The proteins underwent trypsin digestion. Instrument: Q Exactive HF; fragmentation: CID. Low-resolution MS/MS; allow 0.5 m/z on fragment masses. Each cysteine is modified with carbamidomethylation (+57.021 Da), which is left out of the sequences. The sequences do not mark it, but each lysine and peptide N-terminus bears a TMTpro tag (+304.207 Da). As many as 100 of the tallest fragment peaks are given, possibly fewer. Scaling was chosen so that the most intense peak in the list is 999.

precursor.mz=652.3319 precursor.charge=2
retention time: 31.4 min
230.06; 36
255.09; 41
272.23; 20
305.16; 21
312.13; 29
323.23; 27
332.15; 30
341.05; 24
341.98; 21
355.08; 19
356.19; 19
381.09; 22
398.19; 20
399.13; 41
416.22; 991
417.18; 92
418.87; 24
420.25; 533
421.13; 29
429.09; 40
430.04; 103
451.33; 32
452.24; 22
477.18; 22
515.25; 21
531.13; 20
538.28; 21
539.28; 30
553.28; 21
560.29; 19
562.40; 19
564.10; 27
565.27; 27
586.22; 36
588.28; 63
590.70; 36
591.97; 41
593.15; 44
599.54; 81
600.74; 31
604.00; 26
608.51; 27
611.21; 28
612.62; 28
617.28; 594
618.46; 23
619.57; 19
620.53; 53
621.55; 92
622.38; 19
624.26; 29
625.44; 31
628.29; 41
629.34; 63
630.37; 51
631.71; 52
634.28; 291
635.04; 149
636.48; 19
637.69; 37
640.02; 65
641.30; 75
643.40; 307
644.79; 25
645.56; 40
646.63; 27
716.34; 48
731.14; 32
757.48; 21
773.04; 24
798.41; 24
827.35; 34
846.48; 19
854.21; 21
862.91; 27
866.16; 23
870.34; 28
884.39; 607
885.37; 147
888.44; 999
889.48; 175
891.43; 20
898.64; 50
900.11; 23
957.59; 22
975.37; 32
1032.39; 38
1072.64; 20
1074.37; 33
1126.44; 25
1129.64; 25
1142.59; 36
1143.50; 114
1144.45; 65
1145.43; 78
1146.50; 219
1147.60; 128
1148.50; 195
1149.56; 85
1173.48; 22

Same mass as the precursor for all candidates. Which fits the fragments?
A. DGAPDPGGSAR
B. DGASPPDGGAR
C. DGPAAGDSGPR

Result: C, DGPAAGDSGPR. Per candidate, the matched b and y ions number 7 for A, 6 for B and 15 for C.

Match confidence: high, 99%
Explained peaks:
888.44 → b7
416.22 → y4
884.39 → y10
617.28 → a4
420.25 → b1
643.40 → parent-H2O++
889.48 → b7 13C
885.37 → y10 13C
417.18 → y4 13C
641.30 → y7-H2O
588.28 → y6
716.34 → b5
1032.39 → b9
827.35 → y9
975.37 → b8
421.13 → b1 13C
312.13 → y3-NH3
870.34 → b7-H2O
1129.64 → b10
477.18 → b2
272.23 → y2
398.19 → y4-H2O